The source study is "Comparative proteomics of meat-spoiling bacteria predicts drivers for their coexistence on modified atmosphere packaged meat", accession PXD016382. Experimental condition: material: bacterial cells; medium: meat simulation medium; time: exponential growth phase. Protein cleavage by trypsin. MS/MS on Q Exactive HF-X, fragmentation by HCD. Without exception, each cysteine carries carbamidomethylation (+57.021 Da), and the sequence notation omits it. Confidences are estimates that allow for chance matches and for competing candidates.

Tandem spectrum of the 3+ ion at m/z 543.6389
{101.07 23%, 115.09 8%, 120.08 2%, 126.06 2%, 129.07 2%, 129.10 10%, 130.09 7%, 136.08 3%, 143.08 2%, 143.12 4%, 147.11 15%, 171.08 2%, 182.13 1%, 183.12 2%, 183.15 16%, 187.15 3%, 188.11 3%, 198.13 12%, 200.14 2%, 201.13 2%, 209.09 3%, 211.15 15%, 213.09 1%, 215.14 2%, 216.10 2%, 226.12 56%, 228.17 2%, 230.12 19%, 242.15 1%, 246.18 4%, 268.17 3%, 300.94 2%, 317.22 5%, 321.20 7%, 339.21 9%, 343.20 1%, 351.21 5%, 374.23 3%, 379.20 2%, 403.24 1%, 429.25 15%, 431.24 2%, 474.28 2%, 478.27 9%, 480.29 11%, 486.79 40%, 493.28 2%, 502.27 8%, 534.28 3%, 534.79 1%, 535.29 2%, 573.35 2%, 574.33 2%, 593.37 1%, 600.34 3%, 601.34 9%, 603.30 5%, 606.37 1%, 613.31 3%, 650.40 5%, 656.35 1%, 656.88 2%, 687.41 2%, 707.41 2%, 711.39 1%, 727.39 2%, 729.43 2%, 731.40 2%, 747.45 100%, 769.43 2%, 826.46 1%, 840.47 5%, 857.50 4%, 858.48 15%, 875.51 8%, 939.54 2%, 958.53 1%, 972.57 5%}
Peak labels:
- y1, 147.11
- y5, 603.30
- y6, 731.40
- y8, 958.53
- y10^2, 600.34
- y11^2, 656.88
- y12^2, 707.41
- b2, 216.10
- y1-H2O, 129.10
- y1-NH3, 130.09
- a2, 188.11
- Q immonium, 101.07
Best candidate: NTTILQNLKPNMNK, probable
PTMs: none
Calculated monoisotopic mass: 1627.8716 Da
Error: +14.3 ppm
Intensity explained: 14%
Bond coverage: 7 of 13
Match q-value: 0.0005
Taxon: Carnobacterium maltaromaticum
Precursor neutral mass: 1627.895 Da
Order not fixed by the main ion series: N1-T2, L5-Q6, N7-L8, P10-N13
Apparently also in the isolation window: LPQPGIYAVK, charge 2, m/z 543.33; its peaks: b2 211.15, y2 246.18, y3 317.22, b3 339.21, y4 480.29, b5 493.28, y5 593.37, b6 606.37, y6 650.40, y7 747.45, b7 769.43, b8 840.47, y8 875.51, b9 939.54, y9 972.57